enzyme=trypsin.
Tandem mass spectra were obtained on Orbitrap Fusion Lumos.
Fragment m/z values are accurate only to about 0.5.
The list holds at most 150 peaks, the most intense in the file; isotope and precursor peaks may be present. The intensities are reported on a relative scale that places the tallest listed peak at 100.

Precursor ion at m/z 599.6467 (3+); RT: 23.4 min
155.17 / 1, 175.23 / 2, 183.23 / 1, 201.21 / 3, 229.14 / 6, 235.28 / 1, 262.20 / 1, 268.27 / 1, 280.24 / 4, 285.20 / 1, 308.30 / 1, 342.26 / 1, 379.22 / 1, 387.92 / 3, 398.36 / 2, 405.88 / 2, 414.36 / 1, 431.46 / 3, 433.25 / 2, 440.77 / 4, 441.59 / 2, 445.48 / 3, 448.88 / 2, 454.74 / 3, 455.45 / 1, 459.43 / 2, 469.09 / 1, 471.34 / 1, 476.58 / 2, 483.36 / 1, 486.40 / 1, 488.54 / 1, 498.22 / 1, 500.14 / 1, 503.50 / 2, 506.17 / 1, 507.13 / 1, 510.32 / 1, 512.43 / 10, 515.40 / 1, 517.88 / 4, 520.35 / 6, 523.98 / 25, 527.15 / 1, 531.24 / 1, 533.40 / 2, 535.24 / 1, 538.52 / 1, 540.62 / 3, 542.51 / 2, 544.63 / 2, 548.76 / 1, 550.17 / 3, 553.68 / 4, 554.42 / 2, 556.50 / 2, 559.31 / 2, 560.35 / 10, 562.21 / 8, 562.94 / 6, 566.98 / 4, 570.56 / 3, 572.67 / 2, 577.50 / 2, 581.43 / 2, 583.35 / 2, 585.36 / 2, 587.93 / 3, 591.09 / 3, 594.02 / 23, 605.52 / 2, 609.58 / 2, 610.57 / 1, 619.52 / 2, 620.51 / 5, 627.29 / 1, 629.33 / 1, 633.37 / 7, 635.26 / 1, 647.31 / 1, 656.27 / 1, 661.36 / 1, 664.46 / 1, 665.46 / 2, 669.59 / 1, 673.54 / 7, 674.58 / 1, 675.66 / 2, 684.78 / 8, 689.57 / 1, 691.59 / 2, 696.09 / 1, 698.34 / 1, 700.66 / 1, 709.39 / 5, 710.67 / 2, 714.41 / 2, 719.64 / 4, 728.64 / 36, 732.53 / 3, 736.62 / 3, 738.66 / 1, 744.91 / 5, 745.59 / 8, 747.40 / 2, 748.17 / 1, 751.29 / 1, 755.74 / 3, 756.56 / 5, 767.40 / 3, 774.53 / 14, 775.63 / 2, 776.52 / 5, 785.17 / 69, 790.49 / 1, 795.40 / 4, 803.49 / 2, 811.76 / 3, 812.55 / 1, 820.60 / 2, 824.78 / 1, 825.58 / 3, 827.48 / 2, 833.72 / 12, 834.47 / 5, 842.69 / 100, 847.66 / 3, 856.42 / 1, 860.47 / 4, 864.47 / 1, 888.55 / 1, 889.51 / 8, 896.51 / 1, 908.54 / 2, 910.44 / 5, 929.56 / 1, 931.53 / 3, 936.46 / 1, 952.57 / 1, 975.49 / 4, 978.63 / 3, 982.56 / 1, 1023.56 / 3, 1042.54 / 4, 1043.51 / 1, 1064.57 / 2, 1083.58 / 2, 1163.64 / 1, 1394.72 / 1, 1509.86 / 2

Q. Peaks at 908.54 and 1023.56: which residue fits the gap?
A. Delta = 115.02; match: aspartate (D) (residue mass 115.03).

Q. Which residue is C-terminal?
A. Arginine, R.

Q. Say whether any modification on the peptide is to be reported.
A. No, none to report.

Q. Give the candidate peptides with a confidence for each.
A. IDLSERGHDTLEQKR, confident

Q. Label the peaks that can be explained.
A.
y(1) 175.23
a(2) 201.21
b(2) 229.14
y(7)++ 445.48
b(8)++ 454.74
b(9)++ 512.43
y(13)+++ 523.98
y(4) 560.35
y(14)+++ 562.21
b(10)++ 562.94
precursor-H2O+++ 594.02
b(11)++ 619.52
y(10)++ 620.51
y(5) 673.54
y(5) 13C 674.58
y(12)++ 728.64
y(6)-H2O 756.56
y(6) 774.53
y(6) 13C 775.63
y(13)++ 785.17
y(14)-H2O++ 833.72
y(14)++ 842.69
y(7) 889.51
b(8) 908.54
b(9) 1023.56

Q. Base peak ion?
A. m/z 842.69 is labelled y(14)++, which refers to the last 14 residues (DLSERGHDTLEQKR), charge 2+.

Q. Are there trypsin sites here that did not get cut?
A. Missed after R6 and K14; count 2.

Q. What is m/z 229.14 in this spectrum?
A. m/z 229.14 is assigned as b(2), that is, the first 2 residues (ID), charge 1+.